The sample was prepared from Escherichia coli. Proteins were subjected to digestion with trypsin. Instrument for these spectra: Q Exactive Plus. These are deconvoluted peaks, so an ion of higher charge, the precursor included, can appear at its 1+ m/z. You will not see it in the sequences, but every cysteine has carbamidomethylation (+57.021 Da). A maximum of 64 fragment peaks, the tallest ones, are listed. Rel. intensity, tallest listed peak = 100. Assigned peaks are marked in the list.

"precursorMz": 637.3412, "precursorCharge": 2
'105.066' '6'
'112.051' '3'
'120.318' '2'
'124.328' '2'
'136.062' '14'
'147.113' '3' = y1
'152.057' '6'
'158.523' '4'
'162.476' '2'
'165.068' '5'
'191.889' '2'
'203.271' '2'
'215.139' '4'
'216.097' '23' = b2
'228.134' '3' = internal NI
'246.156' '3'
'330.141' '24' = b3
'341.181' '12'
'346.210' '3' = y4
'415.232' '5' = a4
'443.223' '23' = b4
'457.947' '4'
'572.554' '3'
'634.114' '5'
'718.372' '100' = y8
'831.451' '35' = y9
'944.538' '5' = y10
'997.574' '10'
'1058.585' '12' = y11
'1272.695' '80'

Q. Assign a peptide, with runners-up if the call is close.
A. SQNIIPSSTGAAK (confidence 99%)

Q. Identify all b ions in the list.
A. b2, b3 and b4.

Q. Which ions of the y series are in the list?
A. y1, y4, y8, y9, y10 and y11.

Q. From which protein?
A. Glyceraldehyde-3-phosphate dehydrogenase A (gapA, P0A9B4), residues 201 to 213.